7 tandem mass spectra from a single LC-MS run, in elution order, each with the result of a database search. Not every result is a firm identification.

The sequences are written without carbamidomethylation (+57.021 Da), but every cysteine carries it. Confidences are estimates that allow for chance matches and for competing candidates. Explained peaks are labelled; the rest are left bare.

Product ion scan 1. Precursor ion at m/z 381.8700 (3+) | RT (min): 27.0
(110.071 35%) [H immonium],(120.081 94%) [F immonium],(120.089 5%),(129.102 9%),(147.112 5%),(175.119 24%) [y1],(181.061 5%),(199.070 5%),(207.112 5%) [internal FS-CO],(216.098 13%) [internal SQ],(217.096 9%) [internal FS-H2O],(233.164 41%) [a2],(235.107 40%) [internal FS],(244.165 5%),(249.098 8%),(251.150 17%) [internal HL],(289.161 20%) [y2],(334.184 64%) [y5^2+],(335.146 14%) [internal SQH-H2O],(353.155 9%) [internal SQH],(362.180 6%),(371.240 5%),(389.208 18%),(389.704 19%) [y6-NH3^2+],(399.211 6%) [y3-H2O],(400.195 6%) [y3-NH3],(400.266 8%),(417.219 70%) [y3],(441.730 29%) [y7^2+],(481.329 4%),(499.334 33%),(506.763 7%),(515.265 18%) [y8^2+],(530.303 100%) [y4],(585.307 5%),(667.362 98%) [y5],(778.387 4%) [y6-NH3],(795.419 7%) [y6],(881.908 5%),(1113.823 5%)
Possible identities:
- IFSQHLQNR via the M+1 peak | 90%
Order not shown by the fragments: none

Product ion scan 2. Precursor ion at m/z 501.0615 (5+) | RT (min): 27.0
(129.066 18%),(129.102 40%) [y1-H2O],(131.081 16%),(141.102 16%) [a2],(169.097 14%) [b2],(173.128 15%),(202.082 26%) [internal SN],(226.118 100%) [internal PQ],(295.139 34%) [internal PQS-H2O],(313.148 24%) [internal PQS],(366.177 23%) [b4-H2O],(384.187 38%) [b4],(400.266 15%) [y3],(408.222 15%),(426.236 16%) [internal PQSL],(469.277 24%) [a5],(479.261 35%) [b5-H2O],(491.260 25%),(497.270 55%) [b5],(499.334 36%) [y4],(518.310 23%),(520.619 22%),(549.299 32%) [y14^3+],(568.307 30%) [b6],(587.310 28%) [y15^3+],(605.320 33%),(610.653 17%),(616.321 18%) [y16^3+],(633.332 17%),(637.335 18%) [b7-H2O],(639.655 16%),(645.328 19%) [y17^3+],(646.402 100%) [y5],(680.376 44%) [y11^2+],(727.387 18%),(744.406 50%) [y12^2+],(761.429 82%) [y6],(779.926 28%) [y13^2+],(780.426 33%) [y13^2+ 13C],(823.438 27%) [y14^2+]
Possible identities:
- APQSLASSNSAQARENKDFVRPK | 99%
Order not shown by the fragments: A1-P2, Q3-S4, A13-K17, R21-K23

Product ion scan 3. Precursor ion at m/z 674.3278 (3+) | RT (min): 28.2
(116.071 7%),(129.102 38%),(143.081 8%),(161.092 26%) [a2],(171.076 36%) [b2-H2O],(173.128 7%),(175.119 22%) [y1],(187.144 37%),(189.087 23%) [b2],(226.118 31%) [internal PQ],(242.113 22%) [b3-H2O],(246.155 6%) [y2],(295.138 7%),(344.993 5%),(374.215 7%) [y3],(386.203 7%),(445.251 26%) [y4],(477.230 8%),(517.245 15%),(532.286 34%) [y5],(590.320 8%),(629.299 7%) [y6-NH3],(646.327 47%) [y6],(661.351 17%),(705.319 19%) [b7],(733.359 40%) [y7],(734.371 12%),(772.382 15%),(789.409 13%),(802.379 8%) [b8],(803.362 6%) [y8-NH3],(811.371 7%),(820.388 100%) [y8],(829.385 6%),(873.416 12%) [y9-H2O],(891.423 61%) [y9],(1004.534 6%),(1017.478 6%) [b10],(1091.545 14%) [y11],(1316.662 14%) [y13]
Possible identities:
- TSAN[+0.9840]MKAPQSLASSNSAQAR | 98%
Order not shown by the fragments: T1-S2, A3-A7

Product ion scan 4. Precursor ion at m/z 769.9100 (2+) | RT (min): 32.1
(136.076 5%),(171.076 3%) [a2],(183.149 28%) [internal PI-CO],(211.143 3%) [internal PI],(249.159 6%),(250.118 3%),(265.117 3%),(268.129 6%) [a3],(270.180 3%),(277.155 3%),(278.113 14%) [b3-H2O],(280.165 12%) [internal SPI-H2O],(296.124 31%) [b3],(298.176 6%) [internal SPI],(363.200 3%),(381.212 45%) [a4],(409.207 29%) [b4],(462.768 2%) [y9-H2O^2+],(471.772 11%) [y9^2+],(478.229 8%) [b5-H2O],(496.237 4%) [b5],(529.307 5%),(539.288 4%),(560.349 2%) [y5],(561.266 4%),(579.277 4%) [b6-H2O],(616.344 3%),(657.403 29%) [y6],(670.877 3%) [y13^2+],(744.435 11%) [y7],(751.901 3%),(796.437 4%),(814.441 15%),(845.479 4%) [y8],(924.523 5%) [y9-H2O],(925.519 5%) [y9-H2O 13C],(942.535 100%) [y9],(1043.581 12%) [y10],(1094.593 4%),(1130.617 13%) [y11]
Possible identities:
- [-17.0265]-QSPISTPTSPGSLRK | 99%
Order not shown by the fragments: Q1-S2, G11-K15

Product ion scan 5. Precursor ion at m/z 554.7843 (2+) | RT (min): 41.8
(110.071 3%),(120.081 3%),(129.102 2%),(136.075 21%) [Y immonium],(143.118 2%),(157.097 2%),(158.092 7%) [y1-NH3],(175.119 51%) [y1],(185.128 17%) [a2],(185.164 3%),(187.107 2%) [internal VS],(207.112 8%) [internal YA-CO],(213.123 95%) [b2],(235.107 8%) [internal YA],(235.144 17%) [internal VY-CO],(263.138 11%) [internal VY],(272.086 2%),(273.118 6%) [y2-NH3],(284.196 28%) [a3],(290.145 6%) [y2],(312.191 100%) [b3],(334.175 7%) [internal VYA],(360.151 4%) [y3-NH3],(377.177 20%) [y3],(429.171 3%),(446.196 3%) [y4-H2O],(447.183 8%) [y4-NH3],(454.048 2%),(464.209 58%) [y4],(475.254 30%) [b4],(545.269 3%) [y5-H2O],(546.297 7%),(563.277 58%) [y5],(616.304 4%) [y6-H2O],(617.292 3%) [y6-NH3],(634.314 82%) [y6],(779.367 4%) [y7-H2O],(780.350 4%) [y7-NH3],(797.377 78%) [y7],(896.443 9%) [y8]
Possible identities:
- [+42.0106]-GIVYAVSSDR | 99%
Order not shown by the fragments: G1-I2

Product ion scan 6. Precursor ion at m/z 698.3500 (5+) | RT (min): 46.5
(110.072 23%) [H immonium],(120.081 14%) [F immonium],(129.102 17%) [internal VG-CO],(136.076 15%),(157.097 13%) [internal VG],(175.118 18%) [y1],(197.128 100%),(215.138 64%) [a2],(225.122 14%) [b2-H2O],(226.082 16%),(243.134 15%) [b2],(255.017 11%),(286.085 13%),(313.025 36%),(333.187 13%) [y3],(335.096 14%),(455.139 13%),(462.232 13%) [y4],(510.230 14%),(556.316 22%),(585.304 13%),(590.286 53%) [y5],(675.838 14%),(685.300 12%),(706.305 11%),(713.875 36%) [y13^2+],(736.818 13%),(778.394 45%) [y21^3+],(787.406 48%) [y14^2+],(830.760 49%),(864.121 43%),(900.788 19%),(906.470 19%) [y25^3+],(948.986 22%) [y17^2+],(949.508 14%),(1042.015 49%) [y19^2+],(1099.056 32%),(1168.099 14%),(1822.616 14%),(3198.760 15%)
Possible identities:
- ELEN[+0.9840]GNLEVGVHIADVSHFIRPGNALDQESAR | 70%
- ELENGN[+0.9840]LEVGVHIADVSHFIRPGNALDQESAR | 15%
Same sequence; the site is what is uncertain.

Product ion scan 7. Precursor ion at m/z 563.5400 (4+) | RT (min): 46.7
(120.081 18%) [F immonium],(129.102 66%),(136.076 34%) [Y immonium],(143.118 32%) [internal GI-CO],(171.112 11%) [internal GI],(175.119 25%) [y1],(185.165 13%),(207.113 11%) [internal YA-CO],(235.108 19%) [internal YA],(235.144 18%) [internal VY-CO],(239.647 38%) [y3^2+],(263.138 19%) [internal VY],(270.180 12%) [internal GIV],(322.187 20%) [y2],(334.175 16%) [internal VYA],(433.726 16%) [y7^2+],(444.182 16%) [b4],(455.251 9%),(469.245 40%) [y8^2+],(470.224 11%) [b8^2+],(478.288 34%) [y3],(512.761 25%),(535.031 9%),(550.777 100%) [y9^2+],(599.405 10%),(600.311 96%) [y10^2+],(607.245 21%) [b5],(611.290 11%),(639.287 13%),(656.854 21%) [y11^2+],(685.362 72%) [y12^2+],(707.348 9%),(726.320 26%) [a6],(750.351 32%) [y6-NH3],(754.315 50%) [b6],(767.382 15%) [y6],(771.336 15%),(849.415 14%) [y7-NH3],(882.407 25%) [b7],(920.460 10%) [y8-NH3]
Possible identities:
- N[+0.9840]GDRYFKGIVYAVSSDRFR | 90%
Order not shown by the fragments: N1-R4, S14-D16

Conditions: This sample is of Homo sapiens origin. Enzyme: trypsin. The fragments were produced by HCD.